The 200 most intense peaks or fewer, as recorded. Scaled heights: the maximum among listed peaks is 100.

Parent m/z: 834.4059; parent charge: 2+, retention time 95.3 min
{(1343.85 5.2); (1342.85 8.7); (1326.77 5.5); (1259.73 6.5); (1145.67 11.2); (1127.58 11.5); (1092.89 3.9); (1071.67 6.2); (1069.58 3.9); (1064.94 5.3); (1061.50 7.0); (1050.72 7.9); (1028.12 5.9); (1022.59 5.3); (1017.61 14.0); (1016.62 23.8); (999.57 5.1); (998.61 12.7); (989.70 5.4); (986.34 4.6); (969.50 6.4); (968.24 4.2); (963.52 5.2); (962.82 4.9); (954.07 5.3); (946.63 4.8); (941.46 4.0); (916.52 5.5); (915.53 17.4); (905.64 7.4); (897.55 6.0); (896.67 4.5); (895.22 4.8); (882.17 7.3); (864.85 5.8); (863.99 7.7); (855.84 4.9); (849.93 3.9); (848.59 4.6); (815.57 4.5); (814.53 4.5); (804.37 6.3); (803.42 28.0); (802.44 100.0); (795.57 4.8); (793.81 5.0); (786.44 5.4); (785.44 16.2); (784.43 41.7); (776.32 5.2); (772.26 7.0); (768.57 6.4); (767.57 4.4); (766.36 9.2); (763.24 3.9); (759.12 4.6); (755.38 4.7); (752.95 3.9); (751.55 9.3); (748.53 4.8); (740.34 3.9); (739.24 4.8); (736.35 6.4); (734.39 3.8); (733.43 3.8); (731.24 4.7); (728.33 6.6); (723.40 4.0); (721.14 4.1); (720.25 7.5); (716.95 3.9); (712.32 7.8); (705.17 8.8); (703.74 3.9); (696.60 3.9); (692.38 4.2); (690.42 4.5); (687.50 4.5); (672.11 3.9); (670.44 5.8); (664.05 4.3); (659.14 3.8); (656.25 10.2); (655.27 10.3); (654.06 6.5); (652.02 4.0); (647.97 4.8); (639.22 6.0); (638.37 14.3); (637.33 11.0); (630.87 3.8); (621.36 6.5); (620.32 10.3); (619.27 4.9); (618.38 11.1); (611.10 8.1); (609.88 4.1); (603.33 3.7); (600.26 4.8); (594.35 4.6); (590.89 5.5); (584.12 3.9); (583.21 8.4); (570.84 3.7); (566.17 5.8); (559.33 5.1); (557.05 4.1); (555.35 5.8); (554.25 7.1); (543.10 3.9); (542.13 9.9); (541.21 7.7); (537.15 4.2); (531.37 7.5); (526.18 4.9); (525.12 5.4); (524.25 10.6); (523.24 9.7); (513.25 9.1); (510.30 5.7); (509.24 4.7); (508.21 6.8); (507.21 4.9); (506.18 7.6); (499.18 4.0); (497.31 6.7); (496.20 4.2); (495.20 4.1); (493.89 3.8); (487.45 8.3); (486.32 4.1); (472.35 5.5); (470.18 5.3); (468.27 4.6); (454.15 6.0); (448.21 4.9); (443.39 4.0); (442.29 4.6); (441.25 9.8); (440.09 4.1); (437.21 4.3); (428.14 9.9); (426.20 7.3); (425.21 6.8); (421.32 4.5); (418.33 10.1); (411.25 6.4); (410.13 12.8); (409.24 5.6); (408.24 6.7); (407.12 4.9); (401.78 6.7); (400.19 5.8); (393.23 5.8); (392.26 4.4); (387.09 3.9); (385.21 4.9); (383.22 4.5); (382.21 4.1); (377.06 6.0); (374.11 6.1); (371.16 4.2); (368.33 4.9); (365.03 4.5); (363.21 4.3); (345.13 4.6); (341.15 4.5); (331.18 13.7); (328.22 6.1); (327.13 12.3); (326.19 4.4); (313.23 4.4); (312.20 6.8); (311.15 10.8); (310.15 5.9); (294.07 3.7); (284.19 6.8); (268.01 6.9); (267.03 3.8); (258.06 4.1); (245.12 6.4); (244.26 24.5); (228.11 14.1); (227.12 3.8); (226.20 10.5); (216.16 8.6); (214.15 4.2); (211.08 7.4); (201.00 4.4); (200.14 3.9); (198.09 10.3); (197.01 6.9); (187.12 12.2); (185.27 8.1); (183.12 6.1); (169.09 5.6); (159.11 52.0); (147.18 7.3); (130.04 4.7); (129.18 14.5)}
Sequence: INT[Phospho]NETLPSSLSSPK
Probability: 0.98
Calculated mass: 1666.7815 Da
Mass error: +9.4 ppm
Explained intensity: 35%
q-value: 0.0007
Protein match: Serine/threonine-protein kinase YPK2/YKR2 (YPK2, P18961)
Fragment ions: 129.18 y1-H2O, 147.18 y1, 200.14 a2, 211.08 b2-NH3, 226.20 y2-H2O, 228.11 b2, 244.26 y2, 311.15 b3-H3PO4, 331.18 y3, 418.33 y4, 425.21 b4-H3PO4, 495.20 a4, 506.18 b4-NH3, 513.25 y5-H2O, 523.24 b4, 531.37 y5, 554.25 b5-H3PO4, 618.38 y6, 619.27 y6 13C, 655.27 b6-H3PO4, 736.35 b6-NH3, 784.43 y8-H2O, 785.44 y8-H2O 13C, 802.44 y8, 803.42 y8 13C, 897.55 y9-H2O, 915.53 y9, 916.52 y9 13C, 963.52 b8, 998.61 y10-H2O, 1016.62 y10, 1017.61 y10 13C, 1127.58 y11-H2O, 1145.67 y11, 1259.73 y12, 1326.77 b13-H3PO4, 1342.85 y13-H3PO4, 1343.85 y13-H3PO4 13C

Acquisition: The specimen is from Saccharomyces cerevisiae. Proteins reduced/alkylated (TCEP, iodoacetamide), digested with LysC then trypsin, C18 desalted, phosphopeptides enriched with Ti(IV)-IMAC (flow-through kept for total protein); label-free LC-MS/MS on Orbitrap Fusion Lumos. Proteolysis: trypsin. Note that the instrument was Orbitrap Fusion Lumos. MS2 resolution: low (0.5 m/z tolerance).